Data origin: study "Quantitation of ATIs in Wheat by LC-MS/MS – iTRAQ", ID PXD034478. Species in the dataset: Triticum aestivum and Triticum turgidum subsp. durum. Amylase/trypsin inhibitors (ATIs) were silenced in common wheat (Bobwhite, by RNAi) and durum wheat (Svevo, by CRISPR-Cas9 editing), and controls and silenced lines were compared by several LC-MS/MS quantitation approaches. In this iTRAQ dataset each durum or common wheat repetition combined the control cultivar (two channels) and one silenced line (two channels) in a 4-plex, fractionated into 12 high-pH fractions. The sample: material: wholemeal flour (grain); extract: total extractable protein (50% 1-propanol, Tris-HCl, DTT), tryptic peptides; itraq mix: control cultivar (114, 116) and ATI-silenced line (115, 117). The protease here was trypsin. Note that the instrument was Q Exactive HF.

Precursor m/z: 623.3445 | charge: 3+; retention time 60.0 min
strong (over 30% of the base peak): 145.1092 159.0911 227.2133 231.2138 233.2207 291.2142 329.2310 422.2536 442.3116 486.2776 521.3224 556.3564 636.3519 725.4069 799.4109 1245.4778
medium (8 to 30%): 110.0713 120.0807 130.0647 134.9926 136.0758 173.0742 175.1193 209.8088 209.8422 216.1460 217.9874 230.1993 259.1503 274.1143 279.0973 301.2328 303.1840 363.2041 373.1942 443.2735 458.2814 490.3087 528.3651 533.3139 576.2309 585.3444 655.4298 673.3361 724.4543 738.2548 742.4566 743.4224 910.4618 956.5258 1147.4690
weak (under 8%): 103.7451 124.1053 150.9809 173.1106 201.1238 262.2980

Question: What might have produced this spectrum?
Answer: [+144.1021]-NNIVGTVNLYDVMK[+144.1021], 99%

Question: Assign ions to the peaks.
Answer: y1 at 291.2142; y4 at 636.3519; y2 at 422.2536; b3 at 486.2776; b6-H2O at 725.4069; cleaved tag at 145.1092; y5 at 799.4109; y3 at 521.3224; imm(Y) at 136.0758; b4 at 585.3444; b8 at 956.5258; a3 at 458.2814; b2 at 373.1942; b1 at 259.1503

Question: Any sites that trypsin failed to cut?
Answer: Zero missed sites.

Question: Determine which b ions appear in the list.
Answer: b1, b2, b3, b4 and b8.